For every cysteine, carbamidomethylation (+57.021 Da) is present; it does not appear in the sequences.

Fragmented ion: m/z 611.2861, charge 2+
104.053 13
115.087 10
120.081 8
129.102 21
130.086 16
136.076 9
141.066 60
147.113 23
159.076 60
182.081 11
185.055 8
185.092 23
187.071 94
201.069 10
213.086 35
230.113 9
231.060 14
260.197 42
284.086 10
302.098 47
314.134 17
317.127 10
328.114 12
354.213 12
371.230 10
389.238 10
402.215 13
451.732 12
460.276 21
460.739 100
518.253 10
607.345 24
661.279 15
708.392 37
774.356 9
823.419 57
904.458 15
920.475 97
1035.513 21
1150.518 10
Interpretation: ADDPDTFAELK, confident
Calculated mass: 1220.5561 Da
Mass error: +1.3 ppm
Matched intensity: 80%
Cleavages seen: 10 of 10
Measured neutral mass: 1220.558 Da
Specificity: one end was not made by the enzyme
Order not fixed by the main ion series: none
Marked peaks: 120.081: imm. F | 129.102: y1-H2O | 130.086: y1-NH3 | 147.113: y1 | 159.076: a2 | 185.092: internal DP-CO | 187.071: b2 | 213.086: internal DP | 231.060: internal DD | 260.197: y2 | 284.086: b3-H2O | 302.098: b3 | 314.134: internal PDT | 328.114: internal DDP | 371.230: y3-H2O | 389.238: y3 | 451.732: y8-H2O++ | 460.276: y4 | 460.739: y8++ | 518.253: y9++ | 607.345: y5 | 661.279: internal PDTFAE | 708.392: y6 | 823.419: y7 | 920.475: y8 | 1150.518: y10

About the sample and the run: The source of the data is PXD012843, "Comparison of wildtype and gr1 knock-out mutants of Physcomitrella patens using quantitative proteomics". Biological source: Physcomitrium patens. Sample details: material: protonema; treatment: high light; time: 1 h; mixed genotypes: wild type background (plastid roGFP2 sensor line) and gr1 knockout. Proteins were digested with trypsin. Instrument used: Q Exactive. Fragmentation used: HCD.